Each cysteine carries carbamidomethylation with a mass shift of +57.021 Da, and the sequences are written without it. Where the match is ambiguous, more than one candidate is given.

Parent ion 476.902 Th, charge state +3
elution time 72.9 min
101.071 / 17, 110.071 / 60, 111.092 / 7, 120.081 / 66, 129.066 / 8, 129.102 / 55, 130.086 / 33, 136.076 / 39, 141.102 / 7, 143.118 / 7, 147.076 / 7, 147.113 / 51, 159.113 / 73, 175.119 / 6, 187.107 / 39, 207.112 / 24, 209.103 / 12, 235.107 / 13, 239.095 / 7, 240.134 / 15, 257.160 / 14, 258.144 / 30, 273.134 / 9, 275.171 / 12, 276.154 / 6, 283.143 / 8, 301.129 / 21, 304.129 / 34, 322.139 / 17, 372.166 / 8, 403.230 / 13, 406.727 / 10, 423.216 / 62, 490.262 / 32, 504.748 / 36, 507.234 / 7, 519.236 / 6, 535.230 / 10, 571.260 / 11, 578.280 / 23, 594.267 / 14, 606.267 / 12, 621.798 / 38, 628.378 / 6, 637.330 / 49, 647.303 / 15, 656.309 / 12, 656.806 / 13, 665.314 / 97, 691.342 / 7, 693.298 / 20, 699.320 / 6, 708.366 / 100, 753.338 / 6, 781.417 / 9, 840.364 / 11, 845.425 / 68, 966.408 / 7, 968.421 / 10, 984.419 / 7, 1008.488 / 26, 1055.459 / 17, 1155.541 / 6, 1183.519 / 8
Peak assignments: 147.113: y1, 275.171: y2, 403.230: y4, 490.262: y5, 637.330: y6, 708.366: y7, 845.425: y8, 423.216: y8^2, 1008.488: y9, 504.748: y9^2, 578.280: y10^2, 621.798: y11^2, 665.314: y12^2, 187.107: b2, 129.102: y1-H2O, 130.086: y1-NH3, 257.160: y2-H2O, 258.144: y2-NH3, 691.342: y7-NH3, 656.309: y12-H2O^2, 656.806: y12-NH3^2, 159.113: a2, 129.066: GA internal, 207.112: SF-CO internal, 209.103: HA internal, 235.107: SF internal, 273.134: YH-CO internal, 301.129: YH internal, 304.129: SSF-H2O internal, 322.139: SSF internal, 372.166: YHA internal, 519.236: FYHA internal, 535.230: SFYH internal, 101.071: immonium Q, 110.071: immonium H, 120.081: immonium F, 136.076: immonium Y
Match: VSSFYHAFSGAQK (very strong)
Chemical formula: C66H93N17O19 | Intensity explained: 83% | Bond coverage: 11 of 12 | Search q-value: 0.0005 | Observed mass: 1427.684 Da

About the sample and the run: The sample comes from Homo sapiens. Conditions of this sample: strain: MiaPaCa-2; material: cell lysate immunoprecipitate; genotype: Flag-NUPR1 overexpression; treatment: glucose starvation; time: 24 h; extract: anti-Flag immunoprecipitation. Enzymatic digestion was performed using trypsin. Spectra were recorded on Q Exactive Plus using HCD fragmentation.